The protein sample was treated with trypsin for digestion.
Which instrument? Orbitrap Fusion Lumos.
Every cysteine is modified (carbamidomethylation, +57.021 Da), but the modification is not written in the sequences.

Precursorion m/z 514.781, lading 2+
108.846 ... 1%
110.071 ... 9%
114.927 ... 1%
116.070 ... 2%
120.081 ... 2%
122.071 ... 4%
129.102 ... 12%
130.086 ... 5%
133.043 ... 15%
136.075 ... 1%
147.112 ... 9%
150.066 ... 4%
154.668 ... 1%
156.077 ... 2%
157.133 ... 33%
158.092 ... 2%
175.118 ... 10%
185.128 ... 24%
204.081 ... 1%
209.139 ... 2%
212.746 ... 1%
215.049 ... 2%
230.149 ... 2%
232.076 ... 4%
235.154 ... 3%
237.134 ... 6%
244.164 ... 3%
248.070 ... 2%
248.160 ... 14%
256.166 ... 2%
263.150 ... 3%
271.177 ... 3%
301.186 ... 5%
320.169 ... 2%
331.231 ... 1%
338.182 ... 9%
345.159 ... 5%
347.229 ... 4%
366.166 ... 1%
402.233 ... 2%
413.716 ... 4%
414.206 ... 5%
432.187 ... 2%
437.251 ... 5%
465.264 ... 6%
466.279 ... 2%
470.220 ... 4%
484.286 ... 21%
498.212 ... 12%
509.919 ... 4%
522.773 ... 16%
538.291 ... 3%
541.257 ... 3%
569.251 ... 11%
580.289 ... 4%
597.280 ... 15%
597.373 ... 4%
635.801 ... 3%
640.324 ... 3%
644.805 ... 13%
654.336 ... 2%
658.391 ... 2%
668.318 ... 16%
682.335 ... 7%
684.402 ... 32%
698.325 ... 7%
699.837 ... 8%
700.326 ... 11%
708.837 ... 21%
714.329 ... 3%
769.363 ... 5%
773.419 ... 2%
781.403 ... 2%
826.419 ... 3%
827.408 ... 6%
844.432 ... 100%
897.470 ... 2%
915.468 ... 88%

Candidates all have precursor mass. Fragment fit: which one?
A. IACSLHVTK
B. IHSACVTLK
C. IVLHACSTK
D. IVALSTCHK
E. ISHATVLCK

IACSLHVTK, choice A. Matched b and y ion counts: 13 for A, 6 for B, 4 for C, 2 for D and 3 for E.

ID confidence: high, 99%
Fragment matches:
147.112: y1
248.160: y2
347.229: y3
484.286: y4
597.373: y5
684.402: y6
844.432: y7
915.468: y8
185.128: b2
345.159: b3
432.187: b4
682.335: b6
781.403: b7
129.102: y1-H2O
130.086: y1-NH3
230.149: y2-H2O
466.279: y4-H2O
826.419: y7-H2O
827.408: y7-NH3
413.716: y7-H2O++
414.206: y7-NH3++
157.133: a2
654.336: a6
204.081: AC-CO internal
209.139: HV-CO internal
232.076: AC internal
237.134: HV internal
248.070: CS internal
320.169: SLH-H2O internal
338.182: SLH internal
437.251: SLHV internal
498.212: CSLH internal
110.071: H immonium
133.043: C(cam) immonium